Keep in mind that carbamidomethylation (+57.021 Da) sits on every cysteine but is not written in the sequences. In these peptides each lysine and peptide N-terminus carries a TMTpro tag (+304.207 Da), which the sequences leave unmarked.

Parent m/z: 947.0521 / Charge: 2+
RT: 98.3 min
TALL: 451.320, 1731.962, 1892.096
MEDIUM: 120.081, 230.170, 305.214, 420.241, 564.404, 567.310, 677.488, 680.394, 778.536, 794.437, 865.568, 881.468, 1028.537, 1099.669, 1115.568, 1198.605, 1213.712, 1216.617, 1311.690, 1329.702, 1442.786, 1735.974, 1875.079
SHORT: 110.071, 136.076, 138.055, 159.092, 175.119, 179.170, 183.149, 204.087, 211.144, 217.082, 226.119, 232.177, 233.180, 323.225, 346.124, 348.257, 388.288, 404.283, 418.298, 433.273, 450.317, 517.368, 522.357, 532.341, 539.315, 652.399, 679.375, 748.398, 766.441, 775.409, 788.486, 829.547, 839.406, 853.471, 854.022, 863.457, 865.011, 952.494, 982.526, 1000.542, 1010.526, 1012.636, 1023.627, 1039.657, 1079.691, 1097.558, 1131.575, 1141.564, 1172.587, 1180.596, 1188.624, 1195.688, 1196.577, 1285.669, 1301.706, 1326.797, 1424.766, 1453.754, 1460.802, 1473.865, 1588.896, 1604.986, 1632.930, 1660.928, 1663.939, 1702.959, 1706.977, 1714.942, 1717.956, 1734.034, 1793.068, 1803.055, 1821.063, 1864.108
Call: DFLNSFSTLLK
Confidence in the match: high
PTMs: only the fixed ones
Precursor mass error: -0.4 ppm
Intensity explained: 48%
Bond coverage: 10 of 10
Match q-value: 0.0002
Marked peaks:
120.081: immonium F
305.214: cleaved tag
420.241: b1
451.320: y1
539.315: a2
564.404: y2
567.310: b2
652.399: a3
677.488: y3
680.394: b3
766.441: a4
778.536: y4
794.437: b4
853.471: a5
863.457: b5-18
865.568: y5
881.468: b5
1000.542: a6
1010.526: b6-18
1012.636: y6
1028.537: b6
1097.558: b7-18
1099.669: y7
1115.568: b7
1188.624: a8
1198.605: b8-18
1213.712: y8
1216.617: b8
1301.706: a9
1311.690: b9-18
1326.797: y9
1329.702: b9
1424.766: b10-18
1442.786: b10
1473.865: y10

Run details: The material is from Rattus norvegicus. Digestion protease: trypsin. The mass spectrometer used for acquisition was Q Exactive HF.